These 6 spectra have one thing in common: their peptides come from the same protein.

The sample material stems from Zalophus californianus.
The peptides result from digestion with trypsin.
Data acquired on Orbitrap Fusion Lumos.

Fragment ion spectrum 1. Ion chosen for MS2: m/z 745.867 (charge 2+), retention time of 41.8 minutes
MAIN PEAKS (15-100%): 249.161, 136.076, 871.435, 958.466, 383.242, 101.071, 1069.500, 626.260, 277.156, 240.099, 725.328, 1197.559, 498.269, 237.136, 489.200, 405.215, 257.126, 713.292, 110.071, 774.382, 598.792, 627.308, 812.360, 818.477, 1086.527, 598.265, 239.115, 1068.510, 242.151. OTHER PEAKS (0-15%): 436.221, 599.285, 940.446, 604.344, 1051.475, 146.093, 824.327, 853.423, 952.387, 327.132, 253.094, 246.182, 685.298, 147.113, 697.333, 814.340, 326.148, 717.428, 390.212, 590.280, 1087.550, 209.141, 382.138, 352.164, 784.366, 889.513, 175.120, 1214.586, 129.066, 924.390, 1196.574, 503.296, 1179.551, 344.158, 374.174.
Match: YLQQSPFEDHVK, high
Marked peaks:
* 249.161 = a2
* 136.076 = Y immonium
* 871.435 = y7
* 958.466 = y8
* 383.242 = y3
* 101.071 = Q immonium
* 1069.500 = y9-17
* 626.260 = int(PFEDH)
* 277.156 = b2
* 725.328 = int(PFEDHV)
* 1197.559 = y10-17
* 498.269 = y4
* 237.136 = int(HV)
* 489.200 = int(PFED)
* 405.215 = b3
* 257.126 = int(QQ)
* 110.071 = H immonium
* 774.382 = y6
* 598.792 = y10-18(2+)
* 627.308 = y5
* 1086.527 = y9
* 1068.510 = y9-18
* 242.151 = int(LQ)
* 436.221 = y7(2+)
* 599.285 = y10-17(2+)
* 853.423 = y7-18
* 253.094 = int(DH)
* 246.182 = y2
* 147.113 = y1
* 326.148 = int(QQS-18)
* 209.141 = int(HV-28)
* 382.138 = int(EDH)
* 352.164 = int(DHV)
* 1214.586 = y10
* 1196.574 = y10-18
* 344.158 = int(QQS)
* 374.174 = int(PFE)

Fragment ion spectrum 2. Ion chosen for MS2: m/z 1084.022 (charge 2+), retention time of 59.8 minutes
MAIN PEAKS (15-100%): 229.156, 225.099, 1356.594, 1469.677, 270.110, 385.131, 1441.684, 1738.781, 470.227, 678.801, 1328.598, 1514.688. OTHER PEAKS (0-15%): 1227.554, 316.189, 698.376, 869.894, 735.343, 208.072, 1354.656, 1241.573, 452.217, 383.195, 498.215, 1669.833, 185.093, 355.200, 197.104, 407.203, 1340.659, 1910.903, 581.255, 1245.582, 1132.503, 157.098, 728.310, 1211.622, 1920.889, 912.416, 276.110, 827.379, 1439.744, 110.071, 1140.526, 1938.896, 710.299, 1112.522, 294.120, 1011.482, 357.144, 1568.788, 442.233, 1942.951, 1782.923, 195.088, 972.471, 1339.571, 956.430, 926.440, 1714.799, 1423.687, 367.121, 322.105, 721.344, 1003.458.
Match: SHC[+57.0215]LTEVERDELPGDLSPL, high
Marked peaks:
* 229.156 = y2
* 225.099 = b2
* 1356.594 = b11
* 1469.677 = b12
* 270.110 = int(PGD)
* 385.131 = b3
* 1441.684 = a12
* 1738.781 = b15
* 470.227 = int(PGDLS)
* 678.801 = b11(2+)
* 1328.598 = a11
* 1227.554 = b10
* 316.189 = y3
* 698.376 = y7
* 869.894 = b15(2+)
* 735.343 = b12(2+)
* 383.195 = int(LPGD)
* 498.215 = b4
* 1669.833 = y15
* 185.093 = int(SP)
* 197.104 = a2
* 1910.903 = a17
* 581.255 = b5-18
* 157.098 = int(SP-28)
* 728.310 = b6
* 1920.889 = b17-18
* 827.379 = b7
* 1439.744 = y13
* 110.071 = H immonium
* 1938.896 = b17
* 710.299 = b6-18
* 1112.522 = b9
* 1568.788 = y14
* 1942.951 = y17
* 1782.923 = y16
* 1339.571 = b11-17
* 926.440 = b16(2+)
* 367.121 = b3-18

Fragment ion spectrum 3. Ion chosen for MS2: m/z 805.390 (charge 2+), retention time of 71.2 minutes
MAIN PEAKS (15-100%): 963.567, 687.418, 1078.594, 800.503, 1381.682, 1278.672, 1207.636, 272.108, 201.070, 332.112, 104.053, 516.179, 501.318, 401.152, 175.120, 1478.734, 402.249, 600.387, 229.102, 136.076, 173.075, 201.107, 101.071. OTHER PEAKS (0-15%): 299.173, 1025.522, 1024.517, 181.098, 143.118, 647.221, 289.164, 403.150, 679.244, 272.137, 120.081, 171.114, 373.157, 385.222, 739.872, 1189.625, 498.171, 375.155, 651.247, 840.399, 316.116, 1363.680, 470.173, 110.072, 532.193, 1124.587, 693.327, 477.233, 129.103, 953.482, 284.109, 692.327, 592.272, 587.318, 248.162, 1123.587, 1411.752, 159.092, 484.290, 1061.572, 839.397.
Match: MPCAEDYLSVVLNR, high
Marked peaks:
* 963.567 = y8
* 687.418 = y6
* 1078.594 = y9
* 800.503 = y7
* 1381.682 = y12
* 1278.672 = y11
* 1207.636 = y10
* 272.108 = int(PCA)
* 201.070 = int(PC)
* 332.112 = b3
* 104.053 = M immonium
* 516.179 = int(PCAED)
* 501.318 = y4
* 401.152 = int(PCAE)
* 175.120 = y1
* 1478.734 = y13
* 402.249 = y3
* 600.387 = y5
* 229.102 = b2
* 136.076 = Y immonium
* 173.075 = int(PC-28)
* 201.107 = a2
* 647.221 = b6
* 289.164 = y2
* 403.150 = b4
* 679.244 = int(PCAEDY)
* 272.137 = y2-17
* 385.222 = y3-17
* 739.872 = y13(2+)
* 1189.625 = y10-18
* 375.155 = a4
* 316.116 = int(AED)
* 1363.680 = y12-18
* 532.193 = b5
* 484.290 = y4-17
* 1061.572 = y9-17

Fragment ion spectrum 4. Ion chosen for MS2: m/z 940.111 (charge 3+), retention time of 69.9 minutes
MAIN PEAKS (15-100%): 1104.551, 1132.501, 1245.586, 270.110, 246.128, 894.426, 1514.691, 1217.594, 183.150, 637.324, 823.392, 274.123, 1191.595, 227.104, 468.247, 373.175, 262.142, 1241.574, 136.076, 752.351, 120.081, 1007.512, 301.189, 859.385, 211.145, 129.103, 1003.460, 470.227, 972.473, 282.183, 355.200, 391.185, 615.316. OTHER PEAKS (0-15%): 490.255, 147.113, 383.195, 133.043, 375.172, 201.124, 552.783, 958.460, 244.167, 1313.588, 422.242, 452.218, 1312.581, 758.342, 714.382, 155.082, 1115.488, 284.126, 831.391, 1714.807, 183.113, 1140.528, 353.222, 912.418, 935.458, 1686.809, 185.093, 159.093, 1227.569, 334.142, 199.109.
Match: C[+57.0215]LTEVERDELPGDLSPLAADFVEDK, fairly high
Marked peaks:
* 1132.501 = b9
* 1245.586 = b10
* 270.110 = int(PGD)
* 246.128 = a2
* 894.426 = y8
* 1514.691 = b13
* 1217.594 = a10
* 183.150 = int(LP-28)
* 637.324 = y5
* 823.392 = y7
* 274.123 = b2
* 1191.595 = y11
* 468.247 = int(PLAAD)
* 373.175 = y3-18
* 262.142 = y2
* 752.351 = y6
* 120.081 = F immonium
* 1007.512 = y9
* 211.145 = int(LP)
* 129.103 = y1-18
* 1003.460 = b8
* 470.227 = int(PGDLS)
* 282.183 = int(PLA)
* 391.185 = y3
* 615.316 = int(PLAADF)
* 490.255 = y4
* 147.113 = y1
* 383.195 = int(LPGD)
* 133.043 = a1
* 375.172 = b3
* 201.124 = int(LS)
* 552.783 = y10(2+)
* 155.082 = int(PG)
* 1714.807 = b15
* 183.113 = int(LS-18)
* 353.222 = int(PLAA)
* 1686.809 = a15
* 185.093 = int(SP)
* 1227.569 = b10-18
* 334.142 = int(ADF)

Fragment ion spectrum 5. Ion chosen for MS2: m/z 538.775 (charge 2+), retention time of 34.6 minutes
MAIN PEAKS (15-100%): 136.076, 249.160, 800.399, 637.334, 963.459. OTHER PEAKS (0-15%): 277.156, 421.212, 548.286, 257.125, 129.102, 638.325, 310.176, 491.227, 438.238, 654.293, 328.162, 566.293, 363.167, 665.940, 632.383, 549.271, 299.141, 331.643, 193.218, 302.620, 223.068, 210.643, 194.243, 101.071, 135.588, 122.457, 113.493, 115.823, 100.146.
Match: LYYAQQYK, high
Marked peaks:
* 136.076 = Y immonium
* 249.160 = a2
* 800.399 = y6
* 637.334 = y5
* 963.459 = y7
* 277.156 = b2
* 421.212 = y3-17
* 548.286 = y4-18
* 257.125 = int(QQ)
* 129.102 = y1-18
* 310.176 = y2
* 491.227 = int(YAQQ)
* 438.238 = y3
* 328.162 = int(AQQ)
* 566.293 = y4
* 363.167 = int(YAQ)
* 549.271 = y4-17
* 101.071 = Q immonium

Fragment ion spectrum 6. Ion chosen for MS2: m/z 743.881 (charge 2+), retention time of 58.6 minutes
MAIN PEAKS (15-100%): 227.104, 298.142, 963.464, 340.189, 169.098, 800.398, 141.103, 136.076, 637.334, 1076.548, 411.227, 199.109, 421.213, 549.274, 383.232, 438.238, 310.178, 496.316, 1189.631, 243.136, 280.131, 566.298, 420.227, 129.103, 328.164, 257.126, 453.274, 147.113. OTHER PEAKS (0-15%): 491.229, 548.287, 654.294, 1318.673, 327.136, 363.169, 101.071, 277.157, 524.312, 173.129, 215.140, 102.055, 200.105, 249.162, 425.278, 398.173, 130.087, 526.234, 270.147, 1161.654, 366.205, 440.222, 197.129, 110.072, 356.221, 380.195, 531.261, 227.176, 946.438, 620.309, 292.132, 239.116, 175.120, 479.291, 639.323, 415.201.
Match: APELLYYAQQYK, high
Marked peaks:
* 227.104 = int(PE)
* 298.142 = b3
* 963.464 = y7
* 340.189 = int(PEL)
* 169.098 = b2
* 800.398 = y6
* 141.103 = a2
* 136.076 = Y immonium
* 637.334 = y5
* 1076.548 = y8
* 411.227 = b4
* 199.109 = int(PE-28)
* 421.213 = y3-17
* 549.274 = y4-17
* 383.232 = a4
* 438.238 = y3
* 310.178 = y2
* 496.316 = a5
* 1189.631 = y9
* 243.136 = int(EL)
* 280.131 = b3-18
* 566.298 = y4
* 420.227 = y3-18
* 129.103 = y1-18
* 328.164 = int(AQQ)
* 257.126 = int(QQ)
* 453.274 = int(PELL)
* 147.113 = y1
* 491.229 = int(YAQQ)
* 548.287 = y4-18
* 1318.673 = y10
* 327.136 = int(YY)
* 363.169 = int(YAQ)
* 101.071 = Q immonium
* 277.157 = int(LY)
* 524.312 = b5
* 215.140 = int(EL-28)
* 102.055 = E immonium
* 200.105 = int(AQ)
* 249.162 = int(LY-28)
* 398.173 = int(YYA)
* 130.087 = y1-17
* 526.234 = int(YYAQ)
* 270.147 = a3
* 440.222 = int(LYY)
* 356.221 = int(ELL)
* 227.176 = int(LL)
* 946.438 = y7-17
* 620.309 = y5-17
* 292.132 = int(QY)

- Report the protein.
  Albumin (ALB, A0A6J2DJK1).

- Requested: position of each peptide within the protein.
  YLQQSPFEDHVK (54-65), APELLYYAQQYK (175-186), LYYAQQYK (179-186), SHCLTEVERDELPGDLSPL (311-329), CLTEVERDELPGDLSPLAADFVEDK (313-337), MPCAEDYLSVVLNR (470-483).

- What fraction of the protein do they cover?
  The sequence coverage is 65 of 608 residues, equal to 11%.